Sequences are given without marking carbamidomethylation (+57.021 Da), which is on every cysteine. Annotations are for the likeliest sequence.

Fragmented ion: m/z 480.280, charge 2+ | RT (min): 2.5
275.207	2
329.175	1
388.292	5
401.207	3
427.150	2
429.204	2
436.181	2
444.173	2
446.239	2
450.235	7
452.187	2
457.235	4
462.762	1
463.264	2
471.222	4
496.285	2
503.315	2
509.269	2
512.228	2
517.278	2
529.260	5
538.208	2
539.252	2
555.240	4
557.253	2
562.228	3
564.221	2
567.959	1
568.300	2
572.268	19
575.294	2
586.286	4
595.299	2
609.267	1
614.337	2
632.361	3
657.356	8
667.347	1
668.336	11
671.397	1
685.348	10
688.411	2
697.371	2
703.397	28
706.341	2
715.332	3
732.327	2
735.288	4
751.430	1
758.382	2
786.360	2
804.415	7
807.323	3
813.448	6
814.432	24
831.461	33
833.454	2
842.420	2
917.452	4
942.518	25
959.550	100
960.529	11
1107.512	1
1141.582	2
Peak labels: 275.21 is y2, 388.29 is y3, 444.17 is internal-QAED, 457.24 is b4, 503.32 is y4, 555.24 is b5-NH3, 572.27 is b5, 632.36 is y5, 657.36 is a6, 667.35 is b6-H2O, 668.34 is b6-NH3, 685.35 is b6, 703.40 is y6, 813.45 is b7, 814.43 is y7-NH3, 831.46 is y7, 959.55 is p
Possible peptides:
#1 KQAEDIKK [near certain]
Mods: none | Chemical formula: C41H74N12O14 | Calculated monoisotopic mass: 958.5447 Da | Intensity explained: 64% | Cleavages seen: 7 of 7 | Protein match: Calcium/calmodulin-dependent protein kinase type 1D (Camk1d, Q8BW96) | Location: 14-21 | Species: Mus musculus | Measured neutral mass: 958.545 Da | Order not fixed by the main ion series: none

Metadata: Derived from Mus musculus. Sample details: extract: BONCAT-labelled protein enrichment (DBCO beads). Enzymatic digestion was performed using trypsin. MS used: timsTOF Pro.